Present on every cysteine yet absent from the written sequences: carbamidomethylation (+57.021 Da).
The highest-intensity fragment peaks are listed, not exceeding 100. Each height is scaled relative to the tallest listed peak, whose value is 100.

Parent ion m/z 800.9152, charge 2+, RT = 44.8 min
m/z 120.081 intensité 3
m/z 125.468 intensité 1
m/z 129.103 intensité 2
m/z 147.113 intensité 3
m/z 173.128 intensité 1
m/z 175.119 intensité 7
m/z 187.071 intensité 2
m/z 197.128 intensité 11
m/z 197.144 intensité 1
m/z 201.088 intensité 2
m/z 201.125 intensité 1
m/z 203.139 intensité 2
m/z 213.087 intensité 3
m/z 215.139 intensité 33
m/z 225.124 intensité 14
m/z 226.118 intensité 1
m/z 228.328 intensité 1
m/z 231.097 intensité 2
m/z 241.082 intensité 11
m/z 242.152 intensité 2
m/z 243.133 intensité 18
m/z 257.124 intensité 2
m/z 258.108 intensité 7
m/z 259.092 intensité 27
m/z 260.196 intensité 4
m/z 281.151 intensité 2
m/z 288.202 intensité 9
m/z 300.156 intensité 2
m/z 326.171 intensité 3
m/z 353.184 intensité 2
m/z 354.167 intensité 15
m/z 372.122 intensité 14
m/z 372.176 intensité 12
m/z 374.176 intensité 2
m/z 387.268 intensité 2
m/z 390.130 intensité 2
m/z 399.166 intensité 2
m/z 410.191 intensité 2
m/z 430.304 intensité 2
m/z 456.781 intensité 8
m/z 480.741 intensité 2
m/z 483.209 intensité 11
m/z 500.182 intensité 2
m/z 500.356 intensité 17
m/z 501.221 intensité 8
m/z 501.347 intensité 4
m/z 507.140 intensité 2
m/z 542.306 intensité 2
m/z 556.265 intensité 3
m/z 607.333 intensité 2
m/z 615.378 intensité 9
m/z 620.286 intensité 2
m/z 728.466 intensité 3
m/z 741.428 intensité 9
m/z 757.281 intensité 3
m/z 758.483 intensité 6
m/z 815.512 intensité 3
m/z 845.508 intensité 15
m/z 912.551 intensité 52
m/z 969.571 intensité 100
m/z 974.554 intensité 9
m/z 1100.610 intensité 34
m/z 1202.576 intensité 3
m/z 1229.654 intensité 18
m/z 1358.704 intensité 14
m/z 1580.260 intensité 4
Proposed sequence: ELEEMGPSLDLVLR
Confidence in the match: 0.99
Molecular formula: C69H117N17O24S | Calculated monoisotopic mass: 1599.8178 Da | Share of listed intensity explained: 77% | Organism: Homo sapiens | Precursor neutral mass: 1599.816 Da | Stretches of unproven order: E1-L2, P7-S8
Annotation:
| m/z | ion |
|---|---|
| 969.571 | y9 |
| 912.551 | y8 |
| 1100.610 | y10 |
| 215.139 | a2 |
| 259.092 | int. EE |
| 243.133 | b2 |
| 1229.654 | y11 |
| 500.356 | y4 |
| 354.167 | b3-H2O |
| 1358.704 | y12 |
| 372.122 | int. EEM-H2O |
| 225.124 | b2-H2O |
| 372.176 | b3 |
| 241.082 | int. EE-H2O |
| 483.209 | b4-H2O |
| 288.202 | y2 |
| 615.378 | y5 |
| 456.781 | y8 2+ |
| 501.221 | b4 |
| 175.119 | y1 |
| 728.466 | y6 |
| 390.130 | int. EEM |
| 387.268 | y3 |
| 231.097 | int. EE-CO |
| 201.125 | int. SL |
| 173.128 | int. SL-CO |

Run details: Material from Homo sapiens was analysed. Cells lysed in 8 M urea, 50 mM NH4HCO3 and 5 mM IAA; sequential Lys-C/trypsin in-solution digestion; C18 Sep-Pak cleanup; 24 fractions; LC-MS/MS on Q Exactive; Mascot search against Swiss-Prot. Experimental condition: run type: fraction series; strain: Hep3B; material: cells; health: hepatocellular carcinoma; method: Q Exactive, data-dependent LC-MS/MS; fraction: fraction 4. Fragmentation = HCD.